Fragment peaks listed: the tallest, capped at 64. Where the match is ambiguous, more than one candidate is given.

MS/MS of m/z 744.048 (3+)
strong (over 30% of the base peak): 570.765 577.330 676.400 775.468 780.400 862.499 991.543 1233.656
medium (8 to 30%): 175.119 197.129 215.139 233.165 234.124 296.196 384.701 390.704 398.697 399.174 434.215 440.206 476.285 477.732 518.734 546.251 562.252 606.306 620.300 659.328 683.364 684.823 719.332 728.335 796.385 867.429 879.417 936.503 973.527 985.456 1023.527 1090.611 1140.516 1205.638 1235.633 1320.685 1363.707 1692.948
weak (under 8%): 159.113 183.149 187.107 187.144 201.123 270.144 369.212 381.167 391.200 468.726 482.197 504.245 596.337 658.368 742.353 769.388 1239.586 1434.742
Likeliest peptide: NFHFIHASADVESVVTSTIR
Probability correct: 0.99
Modified residues: none
Elemental formula: C99H152N28O31
Theoretical neutral mass: 2229.1178 Da
Intensity explained: 68%
Backbone bonds with an ion: 15 of 19
Protein's organism: Drosophila melanogaster
Measured neutral mass: 2229.122 Da
Residues the ladder does not order: N1-H3, S17-I19
Ions assigned: internal SV-CO = 159.113 | y1 = 175.119 | internal SV = 187.107 | internal VT = 201.123 | a2 = 234.124 | b3-H2O = 381.167 | b6(2+) = 398.697 | b3 = 399.174 | b7(2+) = 434.215 | b8-H2O(2+) = 468.726 | y4 = 476.285 | b8(2+) = 477.732 | b9-H2O(2+) = 504.245 | b4 = 546.251 | b10-NH3(2+) = 562.252 | b10(2+) = 570.765 | y5 = 577.330 | b11(2+) = 620.300 | b5 = 659.328 | y6 = 676.400 | b12(2+) = 684.823 | b13-H2O(2+) = 719.332 | b13(2+) = 728.335 | y7 = 775.468 | b6 = 796.385 | y8 = 862.499 | b7 = 867.429 | y9-H2O = 973.527 | y9 = 991.543 | y10 = 1090.611 | b10 = 1140.516 | y11 = 1205.638 | b11 = 1239.586 | y13 = 1363.707 | y14 = 1434.742
Likely interfering peptide: ITVPTAVNLSPISGVPEEHIR, charge 3, m/z 743.75; its peaks: b2 = 215.139 | y6 = 780.400 | y9 = 1023.527 | y11 = 1233.656 | y12 = 1320.685

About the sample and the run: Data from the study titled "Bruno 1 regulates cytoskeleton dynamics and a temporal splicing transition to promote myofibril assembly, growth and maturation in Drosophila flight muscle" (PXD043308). Organism of origin: Drosophila melanogaster. Experimental condition: material: flight muscle. enzyme=trypsin. These are HCD spectra acquired on Q Exactive HF.